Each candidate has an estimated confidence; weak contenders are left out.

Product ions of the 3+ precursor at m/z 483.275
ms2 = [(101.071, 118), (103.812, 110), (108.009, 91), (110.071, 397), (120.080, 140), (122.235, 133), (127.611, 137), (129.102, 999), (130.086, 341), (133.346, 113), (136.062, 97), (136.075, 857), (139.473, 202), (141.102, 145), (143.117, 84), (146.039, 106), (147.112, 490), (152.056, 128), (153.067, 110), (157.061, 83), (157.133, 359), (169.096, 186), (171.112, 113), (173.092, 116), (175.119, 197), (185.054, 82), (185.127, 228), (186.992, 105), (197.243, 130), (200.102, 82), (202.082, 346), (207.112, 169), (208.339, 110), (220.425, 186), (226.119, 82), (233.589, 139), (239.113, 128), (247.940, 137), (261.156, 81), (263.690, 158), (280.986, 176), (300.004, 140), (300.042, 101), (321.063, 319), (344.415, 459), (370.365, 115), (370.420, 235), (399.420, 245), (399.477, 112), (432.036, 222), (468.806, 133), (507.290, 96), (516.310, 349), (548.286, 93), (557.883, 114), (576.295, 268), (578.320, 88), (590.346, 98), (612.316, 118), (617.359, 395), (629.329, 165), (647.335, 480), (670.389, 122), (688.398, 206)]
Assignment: KTTSSAAIATGLAQK
Estimated confidence: 90%
Matched intensity: 32%
Measured neutral mass: 1446.803 Da
Termini: one end was not made by the enzyme
Order not shown by the fragments: K1-A6, G11-Q14
Peak labels:
129.102	y1-H2O
147.112	y1
647.335	b7
617.359	y6
516.310	y5
130.086	y1-NH3
576.295	b6
688.398	y7
629.329	b7-H2O
670.389	y7-H2O
101.071	immonium Q
507.290	y11-NH3²⁺
578.320	b13-H2O²⁺

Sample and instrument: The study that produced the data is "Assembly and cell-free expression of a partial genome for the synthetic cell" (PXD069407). Sample details: material: cell-free expression reaction (PURE system); time: 16 h at 37 °C; extract: tryptic digest. Proteins were cut into peptides with trypsin. Source instrument: Q Exactive.